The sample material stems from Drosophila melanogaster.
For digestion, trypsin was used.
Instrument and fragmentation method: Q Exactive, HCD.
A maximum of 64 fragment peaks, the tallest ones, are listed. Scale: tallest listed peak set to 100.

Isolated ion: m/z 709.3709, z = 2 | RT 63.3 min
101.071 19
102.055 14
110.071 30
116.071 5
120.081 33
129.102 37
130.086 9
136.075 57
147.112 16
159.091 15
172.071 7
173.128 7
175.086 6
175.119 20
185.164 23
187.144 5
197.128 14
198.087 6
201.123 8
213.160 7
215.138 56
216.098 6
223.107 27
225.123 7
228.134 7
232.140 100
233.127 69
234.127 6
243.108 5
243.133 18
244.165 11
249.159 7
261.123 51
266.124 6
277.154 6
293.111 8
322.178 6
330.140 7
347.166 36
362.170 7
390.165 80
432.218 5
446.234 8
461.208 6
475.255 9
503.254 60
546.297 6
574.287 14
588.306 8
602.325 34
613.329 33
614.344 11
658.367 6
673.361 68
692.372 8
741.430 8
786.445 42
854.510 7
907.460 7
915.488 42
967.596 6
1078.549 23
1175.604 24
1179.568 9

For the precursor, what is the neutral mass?
Subtract 1.00728 from the m/z and multiply the result by 2: 1416.727 Da.

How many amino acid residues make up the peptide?
The peptide has 13 residues.

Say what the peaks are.
y1+	175.119
y2+	232.140
y3+	347.166
y4+	446.234
y6+	602.325
y7+	673.361
y8+	786.445
y10+	1078.549
y11+	1175.604
y11++	588.306
b2+	243.133
b4+	503.254
b8+	915.488
y3-NH3+	330.140
b2-H2O+	225.123
b3-H2O+	322.178
a1+	102.055
a2+	215.138
a4+	475.255
internal AVG	228.134
internal PY-CO	233.127
internal PY	261.123
internal YE	293.111
internal PYE	390.165
internal PYEIA	574.287
imm. Y	136.075

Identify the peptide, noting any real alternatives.
* ELPYEIAVGVN(deam)GR (0.98)

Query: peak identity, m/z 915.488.
Ion: b8+. m/z: 915.488. Corresponds to the first 8 residues (ELPYEIAV), charge 1+.